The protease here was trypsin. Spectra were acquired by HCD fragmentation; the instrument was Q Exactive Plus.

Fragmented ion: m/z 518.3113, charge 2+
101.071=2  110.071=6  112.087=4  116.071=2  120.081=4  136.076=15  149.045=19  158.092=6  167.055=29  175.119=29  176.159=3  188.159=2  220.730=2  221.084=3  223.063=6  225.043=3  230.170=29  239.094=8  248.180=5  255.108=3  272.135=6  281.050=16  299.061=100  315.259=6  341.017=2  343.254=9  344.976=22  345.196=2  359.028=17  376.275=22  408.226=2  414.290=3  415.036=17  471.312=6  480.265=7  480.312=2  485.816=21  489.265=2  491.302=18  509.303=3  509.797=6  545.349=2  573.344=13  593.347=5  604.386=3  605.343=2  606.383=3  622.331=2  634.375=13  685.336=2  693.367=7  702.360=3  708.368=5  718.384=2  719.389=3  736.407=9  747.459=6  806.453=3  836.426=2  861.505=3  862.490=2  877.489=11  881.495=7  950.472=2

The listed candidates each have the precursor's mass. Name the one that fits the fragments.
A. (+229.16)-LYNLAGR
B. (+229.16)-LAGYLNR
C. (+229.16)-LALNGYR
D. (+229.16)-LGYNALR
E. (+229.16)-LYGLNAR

(+229.16)-LAGYLNR, listed as B. Per candidate, the matched b and y ions number 4 for A, 9 for B, 6 for C, 4 for D and 4 for E.

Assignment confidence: 99%
Marked peaks:
| m/z | ion |
|---|---|
| 112.087 | immonium R-NH3 |
| 136.076 | immonium Y |
| 158.092 | y1-NH3 |
| 175.119 | y1 |
| 230.170 | cleaved tag |
| 272.135 | y2-NH3 |
| 315.259 | a1 |
| 343.254 | b1 |
| 414.290 | b2 |
| 471.312 | b3 |
| 509.303 | prec-H2O²⁺ |
| 509.797 | prec-NH3²⁺ |
| 606.383 | a4 |
| 622.331 | y5 |
| 634.375 | b4 |
| 693.367 | y6 |
| 747.459 | b5 |
| 861.505 | b6 |